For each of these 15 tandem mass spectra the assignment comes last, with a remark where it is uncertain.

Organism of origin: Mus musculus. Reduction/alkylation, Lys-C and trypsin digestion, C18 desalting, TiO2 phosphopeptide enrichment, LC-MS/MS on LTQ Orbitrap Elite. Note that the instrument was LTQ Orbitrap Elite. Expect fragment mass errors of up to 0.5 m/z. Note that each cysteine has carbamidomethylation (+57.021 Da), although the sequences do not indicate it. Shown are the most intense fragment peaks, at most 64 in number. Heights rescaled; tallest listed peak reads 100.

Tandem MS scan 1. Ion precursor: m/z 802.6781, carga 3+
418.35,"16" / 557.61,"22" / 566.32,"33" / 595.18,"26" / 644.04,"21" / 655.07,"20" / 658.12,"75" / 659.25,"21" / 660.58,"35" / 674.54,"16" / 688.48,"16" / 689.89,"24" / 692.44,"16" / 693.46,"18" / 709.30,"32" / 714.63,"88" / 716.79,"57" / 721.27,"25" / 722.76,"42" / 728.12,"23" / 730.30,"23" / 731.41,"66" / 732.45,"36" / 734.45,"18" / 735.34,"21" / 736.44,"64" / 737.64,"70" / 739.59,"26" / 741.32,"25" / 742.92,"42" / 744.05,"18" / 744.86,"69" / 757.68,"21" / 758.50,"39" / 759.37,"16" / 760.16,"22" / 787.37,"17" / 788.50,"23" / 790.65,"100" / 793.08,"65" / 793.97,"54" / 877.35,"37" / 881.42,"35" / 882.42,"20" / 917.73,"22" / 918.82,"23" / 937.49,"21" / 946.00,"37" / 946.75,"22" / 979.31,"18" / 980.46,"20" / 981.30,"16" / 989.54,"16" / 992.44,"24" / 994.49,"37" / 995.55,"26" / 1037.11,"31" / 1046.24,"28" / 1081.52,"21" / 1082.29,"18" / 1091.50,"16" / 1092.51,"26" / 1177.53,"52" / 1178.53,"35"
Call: RTFS[Phospho]YDEIHGQDSGAEDSIAK
Confidence in the match: likely
Other candidates: RT[Phospho]FSYDEIHGQDSGAEDSIAK [unlikely]
Too few site-determining ions to place the modification firmly.
Neutral mass: 2405.012 Da
Assignments under the best match:
y14++: 714.63
y13++: 658.12
y12: 1177.53
y9: 877.35
b8-H3PO4: 994.49
b17-H3PO4++: 946.00
b7-H3PO4: 881.42
y12 isotope: 1178.53
b9-H3PO4++: 566.32
b19-H3PO4++: 1046.24
b8-H3PO4 isotope: 995.55
b8: 1092.51
y10: 992.44
b14-H3PO4++: 788.50
b13-H3PO4++: 760.16
b5: 735.34
b20-H3PO4++: 1081.52
b16++: 937.49
b10++: 644.04
b7-H3PO4 isotope: 882.42
b7: 979.31
b18-H3PO4++: 989.54
y4: 418.35

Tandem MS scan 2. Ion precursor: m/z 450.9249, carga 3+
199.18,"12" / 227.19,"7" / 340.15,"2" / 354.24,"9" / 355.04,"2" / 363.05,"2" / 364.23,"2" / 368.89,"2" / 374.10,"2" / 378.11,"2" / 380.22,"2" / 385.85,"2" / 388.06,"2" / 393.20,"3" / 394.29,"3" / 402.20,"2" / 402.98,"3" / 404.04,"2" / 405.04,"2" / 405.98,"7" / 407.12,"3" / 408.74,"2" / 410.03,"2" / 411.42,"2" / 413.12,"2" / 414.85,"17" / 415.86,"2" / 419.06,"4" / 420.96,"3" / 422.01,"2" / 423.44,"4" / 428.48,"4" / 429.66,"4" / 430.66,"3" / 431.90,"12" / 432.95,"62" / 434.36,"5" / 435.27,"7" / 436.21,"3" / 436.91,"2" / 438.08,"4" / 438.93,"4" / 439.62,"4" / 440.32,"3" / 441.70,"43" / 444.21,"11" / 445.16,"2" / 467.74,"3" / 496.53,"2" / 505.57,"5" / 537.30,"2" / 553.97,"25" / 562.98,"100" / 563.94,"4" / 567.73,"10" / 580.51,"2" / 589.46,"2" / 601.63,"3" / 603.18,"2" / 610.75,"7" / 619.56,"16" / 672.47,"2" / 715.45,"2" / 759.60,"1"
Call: LLQIIDTT[Phospho]LLK
Confidence in the match: unlikely
Other candidates: LLQIIDT[Phospho]TLLK [unlikely]; LMARTVSSTTRK [unlikely]
Neutral mass: 1349.753 Da
Assignments under the best match:
y9++: 562.98
b10-H3PO4++ or y9-H2O++: 553.97
y10++: 619.56
a2: 199.18
b2: 227.19
y7-H3PO4++: 393.20

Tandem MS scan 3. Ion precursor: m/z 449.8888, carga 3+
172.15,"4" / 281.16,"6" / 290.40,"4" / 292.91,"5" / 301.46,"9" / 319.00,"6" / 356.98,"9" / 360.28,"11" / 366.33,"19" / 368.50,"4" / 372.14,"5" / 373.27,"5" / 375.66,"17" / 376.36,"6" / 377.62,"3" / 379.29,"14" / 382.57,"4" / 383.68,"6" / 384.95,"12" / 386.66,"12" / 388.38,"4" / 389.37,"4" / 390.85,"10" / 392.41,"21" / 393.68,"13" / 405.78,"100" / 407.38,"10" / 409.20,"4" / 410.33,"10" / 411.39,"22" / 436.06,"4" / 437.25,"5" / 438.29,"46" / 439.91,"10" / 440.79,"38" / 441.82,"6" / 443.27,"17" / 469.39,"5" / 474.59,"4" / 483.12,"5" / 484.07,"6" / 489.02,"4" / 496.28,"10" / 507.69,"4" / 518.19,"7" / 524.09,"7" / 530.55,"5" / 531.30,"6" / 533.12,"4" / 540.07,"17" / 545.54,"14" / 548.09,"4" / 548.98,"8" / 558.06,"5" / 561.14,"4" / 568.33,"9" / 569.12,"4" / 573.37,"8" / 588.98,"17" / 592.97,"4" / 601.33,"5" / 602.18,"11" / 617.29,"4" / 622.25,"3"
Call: NGSLKPGSS[Phospho]HRK
Confidence in the match: possible
Other candidates: NGSLKPGS[Phospho]SHRK [possible]
Too few site-determining ions to place the modification firmly.
Neutral mass: 1346.645 Da
Assignments under the best match:
b9-H3PO4++: 405.78
y10-H3PO4++: 540.07
y10++: 588.98
y9++: 545.54
y9-H3PO4++: 496.28
y8-H3PO4++: 439.91
y11-H3PO4++: 568.33
b4: 372.14
b2: 172.15

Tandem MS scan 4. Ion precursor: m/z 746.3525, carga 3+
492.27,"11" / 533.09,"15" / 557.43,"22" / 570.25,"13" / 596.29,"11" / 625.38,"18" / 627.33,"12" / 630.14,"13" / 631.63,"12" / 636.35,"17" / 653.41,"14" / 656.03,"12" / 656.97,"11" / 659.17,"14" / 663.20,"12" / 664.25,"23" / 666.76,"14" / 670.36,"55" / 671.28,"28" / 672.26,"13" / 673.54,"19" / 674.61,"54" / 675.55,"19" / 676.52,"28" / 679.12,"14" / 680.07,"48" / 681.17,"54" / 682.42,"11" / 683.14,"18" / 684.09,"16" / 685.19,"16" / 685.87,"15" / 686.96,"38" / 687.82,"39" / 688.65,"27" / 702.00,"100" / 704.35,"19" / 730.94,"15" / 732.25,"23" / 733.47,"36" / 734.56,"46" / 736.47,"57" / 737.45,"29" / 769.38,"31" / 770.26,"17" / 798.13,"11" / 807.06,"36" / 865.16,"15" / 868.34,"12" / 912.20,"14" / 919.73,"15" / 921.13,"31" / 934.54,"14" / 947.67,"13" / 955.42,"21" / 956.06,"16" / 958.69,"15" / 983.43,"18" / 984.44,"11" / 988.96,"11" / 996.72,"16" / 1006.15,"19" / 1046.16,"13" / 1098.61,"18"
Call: KTS[Phospho]LDGSQNQDDVVLHVSSK
Confidence in the match: probable
Other candidates: KT[Phospho]SLDGSQNQDDVVLHVSSK [unlikely]
Too few site-determining ions to place the modification firmly.
Modified residues: phosphorylation on S3
Calculated monoisotopic mass: 2236.0373 Da
Neutral mass: 2236.036 Da
Order taken from the database: K1-S3, L4-D5, G6-Q10, D11-V14, H16-K20
Assignments under the best match:
y6: 670.36
b13++ or y13++: 734.56
y15++: 807.06
y17++: 921.13
y7 or b7: 769.38
y6 isotope: 671.28
y5: 557.43
b5: 625.38
y10: 1098.61
y9 or a9: 983.43
b12-H3PO4++ or b18-H3PO4+++: 636.35
b10++: 570.25
b19++ or y19-H2O++: 1046.16
b4-H2O or y9++: 492.27

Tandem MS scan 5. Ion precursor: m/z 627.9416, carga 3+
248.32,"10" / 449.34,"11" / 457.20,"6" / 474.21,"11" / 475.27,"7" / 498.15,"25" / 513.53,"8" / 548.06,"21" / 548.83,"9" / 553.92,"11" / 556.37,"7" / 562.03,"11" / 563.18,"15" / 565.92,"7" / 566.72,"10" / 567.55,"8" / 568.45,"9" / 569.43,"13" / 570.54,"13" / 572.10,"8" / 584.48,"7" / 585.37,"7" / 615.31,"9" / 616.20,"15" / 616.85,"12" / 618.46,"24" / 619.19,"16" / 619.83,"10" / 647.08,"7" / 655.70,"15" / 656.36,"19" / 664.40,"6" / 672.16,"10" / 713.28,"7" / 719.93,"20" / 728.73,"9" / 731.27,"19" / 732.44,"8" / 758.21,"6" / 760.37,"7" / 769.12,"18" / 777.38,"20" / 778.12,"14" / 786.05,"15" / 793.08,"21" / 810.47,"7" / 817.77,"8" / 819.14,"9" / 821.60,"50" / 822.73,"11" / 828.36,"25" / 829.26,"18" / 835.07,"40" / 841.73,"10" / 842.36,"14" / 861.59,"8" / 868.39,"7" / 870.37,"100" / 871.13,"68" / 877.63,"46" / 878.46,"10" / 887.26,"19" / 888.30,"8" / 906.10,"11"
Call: KAAADDGEEPKS[Phospho]EPETK
Confidence in the match: confident
Other candidates: none close
Modified residues: phosphorylation on S12
Calculated monoisotopic mass: 1880.8041 Da
Neutral mass: 1880.803 Da
Order taken from the database: A2-D5, G7-E8, P10-E13, P14-E15, T16-K17
Assignments:
y16++: 877.63
y8++: 498.15
y15-H3PO4++: 793.08
b9: 887.26
b15-H3PO4++: 769.12
y11++ or b13-H3PO4++: 655.70
y4: 474.21
y2: 248.32
b9 isotope: 888.30
b15++: 817.77
b6: 572.10
y12++: 713.28
y12-H3PO4++: 664.40
b8: 758.21

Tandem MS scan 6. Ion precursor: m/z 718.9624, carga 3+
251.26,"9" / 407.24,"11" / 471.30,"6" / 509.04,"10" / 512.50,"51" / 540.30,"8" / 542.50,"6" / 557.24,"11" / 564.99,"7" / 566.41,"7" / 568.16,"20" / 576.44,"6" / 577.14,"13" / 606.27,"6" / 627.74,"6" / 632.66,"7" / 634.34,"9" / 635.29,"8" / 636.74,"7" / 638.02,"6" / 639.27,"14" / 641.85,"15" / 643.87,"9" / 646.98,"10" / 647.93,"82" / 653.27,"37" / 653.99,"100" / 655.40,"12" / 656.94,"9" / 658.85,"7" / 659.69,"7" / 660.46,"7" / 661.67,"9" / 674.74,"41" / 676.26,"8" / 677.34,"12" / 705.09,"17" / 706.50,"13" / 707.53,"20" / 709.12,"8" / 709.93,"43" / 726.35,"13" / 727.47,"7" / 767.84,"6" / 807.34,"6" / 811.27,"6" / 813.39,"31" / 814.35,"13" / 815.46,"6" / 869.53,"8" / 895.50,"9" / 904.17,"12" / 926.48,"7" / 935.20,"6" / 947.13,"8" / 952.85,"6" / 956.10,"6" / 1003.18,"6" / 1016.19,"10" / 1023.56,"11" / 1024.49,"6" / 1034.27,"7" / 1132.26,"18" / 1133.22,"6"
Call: HLS[Phospho]STS[Phospho]DDEPLSSVNHAAK
Confidence in the match: possible
Other candidates: HLS[Phospho]S[Phospho]TSDDEPLSSVNHAAK [unlikely]; HLSS[Phospho]TS[Phospho]DDEPLSSVNHAAK [unlikely]; HLS[Phospho]ST[Phospho]SDDEPLSSVNHAAK [unlikely]
Too few site-determining ions to place the modification firmly.
Neutral mass: 2153.865 Da
Assignments under the best match:
y10++: 512.50
b13-H3PO4++: 709.93
y8: 813.39
b9: 1132.26
y6: 639.27
b12-H2O++: 706.50
y8 isotope: 814.35
y7: 726.35
y11++: 577.14
b4-H3PO4 or y8++: 407.24
y10: 1023.56
y12++: 634.34
b2: 251.26
y5: 540.30
y16++: 869.53
b9-H3PO4: 1034.27
b10-H3PO4++: 566.41
y7 isotope: 727.47
y9: 926.48
b18-H3PO4++: 956.10
b8: 1003.18
y17++: 952.85
y10 isotope: 1024.49
b9 isotope: 1133.22

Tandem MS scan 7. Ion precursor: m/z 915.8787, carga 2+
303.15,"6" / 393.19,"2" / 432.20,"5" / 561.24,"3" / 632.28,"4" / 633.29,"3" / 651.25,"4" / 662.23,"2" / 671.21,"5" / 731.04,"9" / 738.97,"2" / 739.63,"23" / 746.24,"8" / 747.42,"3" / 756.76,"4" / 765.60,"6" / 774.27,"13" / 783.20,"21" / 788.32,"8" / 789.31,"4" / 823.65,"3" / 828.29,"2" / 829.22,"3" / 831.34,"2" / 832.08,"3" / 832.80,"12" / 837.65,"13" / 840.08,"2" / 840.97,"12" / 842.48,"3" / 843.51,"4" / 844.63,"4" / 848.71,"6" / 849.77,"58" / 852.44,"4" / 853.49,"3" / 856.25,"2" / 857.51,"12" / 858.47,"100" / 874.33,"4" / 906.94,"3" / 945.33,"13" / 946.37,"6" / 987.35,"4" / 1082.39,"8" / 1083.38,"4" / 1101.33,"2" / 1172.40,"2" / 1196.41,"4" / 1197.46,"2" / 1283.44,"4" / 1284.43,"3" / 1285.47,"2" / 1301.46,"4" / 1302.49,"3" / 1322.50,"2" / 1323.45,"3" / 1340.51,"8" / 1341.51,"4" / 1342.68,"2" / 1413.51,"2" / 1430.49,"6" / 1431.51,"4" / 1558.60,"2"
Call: S[Phospho]VSHGSNHAQNAEEQR
Confidence in the match: likely
Other candidates: SVS[Phospho]HGSNHAQNAEEQR [unlikely]
Too few site-determining ions to place the modification firmly.
Neutral mass: 1829.743 Da
Assignments under the best match:
y13++: 739.63
y14++: 783.20
y14-H2O++ or y14-NH3++: 774.27
y8: 945.33
y15++: 832.80
b7-H2O: 731.04
y9: 1082.39
y12: 1340.51
y6: 746.24
b8-H3PO4: 788.32
y8 isotope: 946.37
b14-H3PO4: 1430.49
y2: 303.15
y3: 432.20
b14-H3PO4 isotope: 1431.51
b13-H3PO4: 1301.46
y9 isotope: 1083.38
y5: 632.28
y12 isotope: 1341.51
b7-H3PO4: 651.25
y11: 1283.44
b10-H3PO4: 987.35
y10: 1196.41
y7: 874.33
b8-H3PO4 isotope: 789.31
y11 isotope: 1284.43
y6 isotope: 747.42
y4: 561.24
b13-H3PO4 isotope: 1302.49
precursor-H2O++: 906.94
y12-NH3: 1323.45
y7-H2O: 856.25
y10 isotope: 1197.46
y12-H2O: 1322.50
b4-H3PO4: 393.19
b11-H3PO4: 1101.33
b12-H3PO4: 1172.40
b15-H3PO4: 1558.60

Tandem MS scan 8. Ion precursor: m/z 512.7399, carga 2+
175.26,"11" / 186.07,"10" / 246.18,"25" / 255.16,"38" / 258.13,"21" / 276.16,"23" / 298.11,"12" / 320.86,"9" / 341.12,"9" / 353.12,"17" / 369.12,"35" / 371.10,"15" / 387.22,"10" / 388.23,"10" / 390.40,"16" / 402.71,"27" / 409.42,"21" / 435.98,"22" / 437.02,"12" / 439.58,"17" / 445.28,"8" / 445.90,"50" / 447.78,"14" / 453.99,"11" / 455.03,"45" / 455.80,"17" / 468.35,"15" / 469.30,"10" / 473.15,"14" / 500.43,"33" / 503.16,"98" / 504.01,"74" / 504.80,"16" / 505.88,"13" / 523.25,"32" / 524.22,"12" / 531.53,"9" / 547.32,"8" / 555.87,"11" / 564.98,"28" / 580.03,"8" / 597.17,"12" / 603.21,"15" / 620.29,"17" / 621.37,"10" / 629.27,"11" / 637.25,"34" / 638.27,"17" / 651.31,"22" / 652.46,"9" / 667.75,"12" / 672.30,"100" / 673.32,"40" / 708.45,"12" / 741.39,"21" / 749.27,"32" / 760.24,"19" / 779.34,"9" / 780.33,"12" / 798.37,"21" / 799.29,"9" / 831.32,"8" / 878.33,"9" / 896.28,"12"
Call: KGS[Phospho]PGLEEK
Confidence in the match: confident
Other candidates: none close
Modified residues: phosphorylation on S3
Calculated monoisotopic mass: 1023.4638 Da
Neutral mass: 1023.465 Da
Order taken from the database: P4-L6
Assignments:
y6: 672.30
y6 isotope: 673.32
b3-H3PO4: 255.16
b7: 749.27
y2: 276.16
b7-H3PO4: 651.31
y8-H3PO4: 798.37
y2-H2O: 258.13
y7-H3PO4: 741.39
b3: 353.12
b6: 620.29
b6-NH3: 603.21
b8-H3PO4: 780.33
y8: 896.28
b2: 186.07
y8-H3PO4 isotope: 799.29
b7-H3PO4 isotope: 652.46
b8: 878.33

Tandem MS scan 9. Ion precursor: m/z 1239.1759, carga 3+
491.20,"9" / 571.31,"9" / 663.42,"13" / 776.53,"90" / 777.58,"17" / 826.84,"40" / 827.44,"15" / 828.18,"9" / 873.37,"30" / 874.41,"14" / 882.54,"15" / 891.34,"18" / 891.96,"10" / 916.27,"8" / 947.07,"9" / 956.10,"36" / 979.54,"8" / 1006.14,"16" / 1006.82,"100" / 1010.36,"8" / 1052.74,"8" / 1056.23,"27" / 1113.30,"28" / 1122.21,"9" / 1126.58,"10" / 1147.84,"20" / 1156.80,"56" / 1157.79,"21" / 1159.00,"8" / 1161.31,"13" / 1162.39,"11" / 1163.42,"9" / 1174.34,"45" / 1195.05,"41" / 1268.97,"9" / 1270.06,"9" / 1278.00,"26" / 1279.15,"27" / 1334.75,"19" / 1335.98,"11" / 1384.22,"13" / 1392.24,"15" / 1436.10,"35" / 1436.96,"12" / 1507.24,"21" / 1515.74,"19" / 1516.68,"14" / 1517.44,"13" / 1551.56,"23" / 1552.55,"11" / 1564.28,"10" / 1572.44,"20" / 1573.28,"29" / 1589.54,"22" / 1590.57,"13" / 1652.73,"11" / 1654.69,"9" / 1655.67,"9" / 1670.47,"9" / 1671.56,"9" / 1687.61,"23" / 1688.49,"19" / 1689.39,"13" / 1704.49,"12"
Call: QIS[Phospho]YNCSDLDQSNVTEETPEGEEHPVADTENK
Confidence in the match: probable
Other candidates: QISY[Phospho]NCSDLDQSNVTEETPEGEEHPVADTENK [unlikely]
Too few site-determining ions to place the modification firmly.
Modified residues: phosphorylation on S3
Calculated monoisotopic mass: 3714.5153 Da
Neutral mass: 3714.506 Da
Order taken from the database: Q1-N5, D10-Q11, P19-E20, G21-E23, P25-D28, T29-K32
Assignments under the best match:
y18++: 1006.82
y7 or y14++: 776.53
y21++: 1156.80
y15++: 826.84
y17++: 956.10
y26++: 1436.10
y8: 873.37
y20++: 1113.30
y19++: 1056.23
y23++: 1278.00
b14-NH3: 1687.61
y14: 1551.56
b14-NH3 isotope: 1688.49
y24++: 1334.75
y27++: 1515.74
y16++: 891.34
y25++: 1392.24
y8 isotope: 874.41
b9: 1161.31
y12++: 663.42
b14: 1704.49
b9 isotope: 1162.39
y14 isotope: 1552.55
y15: 1652.73
b28-H3PO4++ or y28-NH3++: 1564.28
y4: 491.20
b6-H2O: 828.18
b29-H2O++ or y29++: 1654.69
y9: 1010.36
b7-NH3: 916.27

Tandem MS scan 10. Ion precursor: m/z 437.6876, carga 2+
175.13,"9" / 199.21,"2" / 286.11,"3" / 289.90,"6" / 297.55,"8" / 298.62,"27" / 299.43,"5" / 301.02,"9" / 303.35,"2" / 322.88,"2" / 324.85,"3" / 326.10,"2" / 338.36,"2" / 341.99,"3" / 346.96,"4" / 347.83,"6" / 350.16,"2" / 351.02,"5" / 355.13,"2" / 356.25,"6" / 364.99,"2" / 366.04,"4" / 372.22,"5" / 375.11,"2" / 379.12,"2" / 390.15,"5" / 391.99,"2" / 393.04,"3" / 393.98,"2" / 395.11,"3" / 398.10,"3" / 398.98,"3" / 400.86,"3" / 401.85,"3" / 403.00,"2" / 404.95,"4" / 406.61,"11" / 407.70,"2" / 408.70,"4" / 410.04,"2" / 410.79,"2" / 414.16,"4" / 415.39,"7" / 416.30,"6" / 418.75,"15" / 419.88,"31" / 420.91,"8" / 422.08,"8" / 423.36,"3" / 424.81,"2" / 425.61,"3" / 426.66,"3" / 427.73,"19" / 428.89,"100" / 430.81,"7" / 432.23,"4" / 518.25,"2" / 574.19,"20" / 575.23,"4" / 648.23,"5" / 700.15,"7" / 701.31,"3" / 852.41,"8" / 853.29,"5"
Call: SSS[Phospho]SAVTR
Confidence in the match: unlikely
Other candidates: SS[Phospho]SSAVTR [unlikely]; SSSS[Phospho]AVTR [unlikely]; SSSSAVT[Phospho]R [unlikely]
Too few site-determining ions to place the modification firmly.
Neutral mass: 873.361 Da
Assignments under the best match:
precursor-H2O++: 428.89
y1 or b2: 175.13
b3: 341.99
y3: 375.11

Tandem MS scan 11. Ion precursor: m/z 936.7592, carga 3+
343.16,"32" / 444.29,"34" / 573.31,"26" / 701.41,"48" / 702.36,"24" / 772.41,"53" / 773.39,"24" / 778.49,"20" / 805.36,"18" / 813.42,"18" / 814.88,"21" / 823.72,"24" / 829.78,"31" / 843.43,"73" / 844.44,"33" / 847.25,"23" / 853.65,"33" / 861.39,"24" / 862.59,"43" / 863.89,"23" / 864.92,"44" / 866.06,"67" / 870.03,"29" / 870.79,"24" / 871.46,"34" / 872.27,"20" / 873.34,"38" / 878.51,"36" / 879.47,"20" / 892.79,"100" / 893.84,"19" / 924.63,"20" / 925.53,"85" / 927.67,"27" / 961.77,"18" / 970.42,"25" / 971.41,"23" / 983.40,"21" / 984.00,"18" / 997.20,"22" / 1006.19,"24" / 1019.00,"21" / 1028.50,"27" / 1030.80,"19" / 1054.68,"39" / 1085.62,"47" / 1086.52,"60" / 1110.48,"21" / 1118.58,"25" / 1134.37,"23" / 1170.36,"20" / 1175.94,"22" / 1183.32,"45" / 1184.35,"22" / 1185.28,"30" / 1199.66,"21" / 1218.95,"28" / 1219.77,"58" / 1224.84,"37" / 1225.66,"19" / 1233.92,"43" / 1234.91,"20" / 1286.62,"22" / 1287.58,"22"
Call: DKKPS[Phospho]LEGVEETESNGGQAAQETPAR
Confidence in the match: possible
Other candidates: DKKPSLEGVEET[Phospho]ESNGGQAAQETPAR [unlikely]; DKKPSLEGVEETES[Phospho]NGGQAAQETPAR [unlikely]
Too few site-determining ions to place the modification firmly.
Neutral mass: 2807.256 Da
Assignments under the best match:
y8: 843.43
y7: 772.41
y6: 701.41
y11: 1085.62
b22++: 1183.32
b15++: 862.59
b20++: 1054.68
b7: 878.51
y4: 444.29
y8 isotope: 844.44
y3: 343.16
y23++: 1218.95
y10: 1028.50
y5: 573.31
b21++: 1118.58
y7 isotope: 773.39
b7-NH3: 861.39
y16++: 823.72
y6 isotope: 702.36
y13 isotope: 1287.58
y13: 1286.62
b19++: 1019.00
y12: 1199.66
b18++: 983.40
b7 isotope: 879.47
y23-H3PO4++ or y22++: 1170.36
y20++: 1030.80
b14++: 805.36
b15-H3PO4++: 813.42

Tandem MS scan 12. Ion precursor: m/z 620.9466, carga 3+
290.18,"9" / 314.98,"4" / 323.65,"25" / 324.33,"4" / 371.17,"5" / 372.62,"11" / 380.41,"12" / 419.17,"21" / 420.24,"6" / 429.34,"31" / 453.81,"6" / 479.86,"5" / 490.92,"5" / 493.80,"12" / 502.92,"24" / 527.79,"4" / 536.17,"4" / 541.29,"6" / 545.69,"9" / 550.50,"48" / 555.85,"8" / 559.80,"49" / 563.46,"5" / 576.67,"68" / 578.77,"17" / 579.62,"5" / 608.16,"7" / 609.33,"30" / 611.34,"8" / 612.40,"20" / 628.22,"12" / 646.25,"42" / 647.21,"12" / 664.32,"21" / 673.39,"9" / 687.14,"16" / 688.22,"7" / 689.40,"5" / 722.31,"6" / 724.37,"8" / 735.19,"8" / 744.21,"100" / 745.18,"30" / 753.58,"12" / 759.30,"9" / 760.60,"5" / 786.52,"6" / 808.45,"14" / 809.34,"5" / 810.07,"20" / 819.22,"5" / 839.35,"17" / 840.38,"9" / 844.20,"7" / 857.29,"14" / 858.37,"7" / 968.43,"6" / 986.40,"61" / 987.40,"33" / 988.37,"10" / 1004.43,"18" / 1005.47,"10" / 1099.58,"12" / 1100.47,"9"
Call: ELLKEEDFLGS[Phospho]TEDR
Confidence in the match: likely
Other candidates: ELLKEEDFLGST[Phospho]EDR [unlikely]
Too few site-determining ions to place the modification firmly.
Neutral mass: 1859.818 Da
Assignments under the best match:
y6: 744.21
b8-H2O or y8-H2O: 986.40
y6-H3PO4: 646.25
b7++ or y7++: 429.34
y6 isotope: 745.18
y6-H3PO4++: 323.65
b8++ or y8++: 502.92
y3: 419.17
y13++: 810.07
b8 or y8: 1004.43
b10-H2O++: 578.77
y5: 687.14
y7 or b7: 857.29
b8-H2O++ or y8-H2O++: 493.80
y6-H3PO4 isotope: 647.21
y12++: 753.58
y7-H3PO4++: 380.41
y6++: 372.62
y7-H3PO4: 759.30
y2: 290.18
b6-H2O: 724.37
y5 isotope: 688.22
y3 isotope: 420.24
y8-H3PO4++: 453.81
b13++: 786.52

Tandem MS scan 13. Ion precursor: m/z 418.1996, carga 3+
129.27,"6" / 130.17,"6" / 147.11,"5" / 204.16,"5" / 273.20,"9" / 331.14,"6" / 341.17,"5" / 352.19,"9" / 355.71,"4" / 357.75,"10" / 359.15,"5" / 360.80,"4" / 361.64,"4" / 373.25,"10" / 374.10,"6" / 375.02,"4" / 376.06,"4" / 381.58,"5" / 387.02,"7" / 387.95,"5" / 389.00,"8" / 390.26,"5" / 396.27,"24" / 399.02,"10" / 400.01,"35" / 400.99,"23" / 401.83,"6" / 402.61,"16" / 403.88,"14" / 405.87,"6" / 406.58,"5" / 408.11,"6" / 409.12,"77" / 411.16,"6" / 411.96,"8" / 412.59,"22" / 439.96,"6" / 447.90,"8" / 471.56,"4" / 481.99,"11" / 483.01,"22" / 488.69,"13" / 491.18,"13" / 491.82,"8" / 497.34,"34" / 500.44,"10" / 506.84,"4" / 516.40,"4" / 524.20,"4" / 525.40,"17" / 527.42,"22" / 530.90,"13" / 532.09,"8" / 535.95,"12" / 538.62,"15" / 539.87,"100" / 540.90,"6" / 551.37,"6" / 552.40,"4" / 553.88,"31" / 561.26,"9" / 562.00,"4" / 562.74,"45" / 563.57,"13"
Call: EAGNKT[Phospho]HFLR
Confidence in the match: probable
Other candidates: none close
Modified residues: phosphorylation on T6
Calculated monoisotopic mass: 1251.5761 Da
Neutral mass: 1251.577 Da
Order taken from the database: A2-K5, T6-L9
Assignments:
b9++: 539.87
y9++: 562.74
precursor-H2O+++: 412.59
b9-H2O++: 530.90
b5: 500.44
b7-H3PO4++: 360.80

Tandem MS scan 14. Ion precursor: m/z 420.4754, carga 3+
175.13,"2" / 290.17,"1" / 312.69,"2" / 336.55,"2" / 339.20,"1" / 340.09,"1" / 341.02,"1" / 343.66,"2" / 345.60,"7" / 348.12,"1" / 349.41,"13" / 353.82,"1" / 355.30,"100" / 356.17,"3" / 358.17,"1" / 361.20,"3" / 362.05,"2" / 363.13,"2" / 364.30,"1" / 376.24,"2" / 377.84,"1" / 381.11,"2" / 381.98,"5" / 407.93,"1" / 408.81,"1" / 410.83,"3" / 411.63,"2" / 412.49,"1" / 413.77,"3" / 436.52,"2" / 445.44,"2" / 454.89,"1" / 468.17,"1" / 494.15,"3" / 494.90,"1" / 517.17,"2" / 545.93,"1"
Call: unknown
Neutral mass: 1258.404 Da

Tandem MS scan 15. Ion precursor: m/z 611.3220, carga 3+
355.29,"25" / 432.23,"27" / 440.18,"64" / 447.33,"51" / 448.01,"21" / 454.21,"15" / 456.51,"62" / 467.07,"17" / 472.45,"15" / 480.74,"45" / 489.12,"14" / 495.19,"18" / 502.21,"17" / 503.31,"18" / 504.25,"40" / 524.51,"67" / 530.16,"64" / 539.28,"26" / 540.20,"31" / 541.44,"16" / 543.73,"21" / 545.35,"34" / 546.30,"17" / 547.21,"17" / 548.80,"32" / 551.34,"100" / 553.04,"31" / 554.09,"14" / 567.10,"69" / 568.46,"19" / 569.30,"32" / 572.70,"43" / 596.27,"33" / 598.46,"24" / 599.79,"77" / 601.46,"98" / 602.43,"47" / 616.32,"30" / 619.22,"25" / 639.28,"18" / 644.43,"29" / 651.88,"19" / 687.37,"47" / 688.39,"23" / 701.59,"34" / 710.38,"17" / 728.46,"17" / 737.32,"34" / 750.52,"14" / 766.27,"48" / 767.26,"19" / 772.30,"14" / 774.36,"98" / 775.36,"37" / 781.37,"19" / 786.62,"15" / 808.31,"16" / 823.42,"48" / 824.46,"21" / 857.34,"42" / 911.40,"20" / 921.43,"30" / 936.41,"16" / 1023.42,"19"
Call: SRQS[Phospho]VVALHSAALVASR
Confidence in the match: possible
Other candidates: S[Phospho]RQSVVALHSAALVASR [possible]
Too few site-determining ions to place the modification firmly.
Neutral mass: 1830.944 Da
Assignments under the best match:
y8: 774.36
b10-H3PO4++ or b15+++: 524.51
y9++: 456.51
y7: 687.37
b9-H3PO4++: 480.74
y8 isotope: 775.36
y5: 545.35
b6: 737.32
y11++: 548.80
b5-H3PO4: 540.20
y6: 616.32
b8: 921.43
b12++: 644.43
y4: 432.23
b4 or y11-H2O++: 539.28
y7 isotope: 688.39
y9: 911.40
b13-H3PO4++: 651.88
b6-H3PO4: 639.28
b7-H3PO4: 710.38
b7: 808.31
b14++: 750.52